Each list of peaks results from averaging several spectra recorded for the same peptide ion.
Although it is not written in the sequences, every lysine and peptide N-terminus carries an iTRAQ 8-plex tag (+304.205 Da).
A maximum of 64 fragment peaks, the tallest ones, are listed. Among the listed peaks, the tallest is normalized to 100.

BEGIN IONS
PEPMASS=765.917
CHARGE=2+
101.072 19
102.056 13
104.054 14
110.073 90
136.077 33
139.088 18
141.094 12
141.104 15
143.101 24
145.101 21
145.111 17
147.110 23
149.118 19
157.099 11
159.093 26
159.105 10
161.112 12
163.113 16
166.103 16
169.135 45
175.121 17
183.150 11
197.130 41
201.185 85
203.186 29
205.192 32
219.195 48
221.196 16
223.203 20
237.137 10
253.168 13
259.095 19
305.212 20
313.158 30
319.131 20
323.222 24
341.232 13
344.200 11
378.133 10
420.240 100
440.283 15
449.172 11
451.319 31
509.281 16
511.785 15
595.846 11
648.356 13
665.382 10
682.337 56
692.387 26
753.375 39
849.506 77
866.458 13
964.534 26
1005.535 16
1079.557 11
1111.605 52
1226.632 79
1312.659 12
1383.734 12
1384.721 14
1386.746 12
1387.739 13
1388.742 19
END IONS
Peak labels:
313.158 y2 +FF
509.281 y4 +PV
665.382 y5 +R
849.506 y7 +AI
964.534 y8 +D
1111.605 y9 +F
420.240 b1 +D
682.337 b3 +FD
753.375 b4 +A
866.458 b5 +I
511.785 b6(2+) +R
648.356 y5-NH3
1005.535 b6-NH3
341.232 int(AIR)
344.200 int(PVF)
305.212 tag ion
Best match: DFDAIRPVFF
Estimated confidence: firm
PTMs: only the fixed ones; Molecular formula: C67[13C]7H107N16[15N]O18; Protein match: Aspartate-semialdehyde dehydrogenase (asd, P0A9Q9); Protein positions: 26-35; Protein's organism: Escherichia coli; Residues the ladder does not order: P7-V8

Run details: This one is from Escherichia coli. Tandem mass spectra were obtained by HCD.